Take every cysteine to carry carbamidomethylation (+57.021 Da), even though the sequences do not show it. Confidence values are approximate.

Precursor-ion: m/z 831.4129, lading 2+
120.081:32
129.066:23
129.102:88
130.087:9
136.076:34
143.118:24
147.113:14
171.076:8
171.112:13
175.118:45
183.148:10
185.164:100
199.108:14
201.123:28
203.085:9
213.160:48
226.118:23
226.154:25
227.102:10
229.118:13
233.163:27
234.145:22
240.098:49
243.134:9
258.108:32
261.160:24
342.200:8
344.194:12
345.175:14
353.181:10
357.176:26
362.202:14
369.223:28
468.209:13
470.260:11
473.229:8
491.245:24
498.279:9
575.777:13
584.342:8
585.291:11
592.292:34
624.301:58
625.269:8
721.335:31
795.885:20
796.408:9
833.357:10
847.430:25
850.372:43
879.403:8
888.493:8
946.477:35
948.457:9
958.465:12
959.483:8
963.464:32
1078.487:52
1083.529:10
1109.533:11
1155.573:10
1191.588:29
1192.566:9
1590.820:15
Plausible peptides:
1) LVEQLDIEETEQSK via the M+1 peak, probability 90%
Modified residues: none
Chemical formula: C70H117N17O29
Theoretical neutral mass: 1659.8203 Da
Explained intensity: 44%
Bonds covered: 12 of 13
Protein: Small ribosomal subunit protein mS27 (MRPS27, Q92552)
Organism: Homo sapiens
Precursor neutral mass: 1660.811 Da (M+1 peak)
Order taken from the database: L1-V2
Assigned peaks:
129.10 → y1-H2O
130.09 → y1-NH3
147.11 → y1
185.16 → a2
213.16 → b2
234.15 → y2
342.20 → b3
344.19 → y3-H2O
345.18 → y3-NH3
357.18 → VEQ internal
362.20 → y3
470.26 → b4
473.23 → y4-H2O
491.25 → y4
592.29 → y5
721.34 → y6
833.36 → y7-NH3
850.37 → y7
963.46 → y8
1078.49 → y9
1191.59 → y10

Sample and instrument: The biological source of the sample is Homo sapiens. Recorded for this sample: material: colon mucosa biopsy; clinical group: rheumatoid arthritis, gastrointestinal healthy; method: label-free LC-MS/MS, Q Exactive Plus, positive DDA. The peptides come from proteins digested with trypsin. Fragmented by HCD.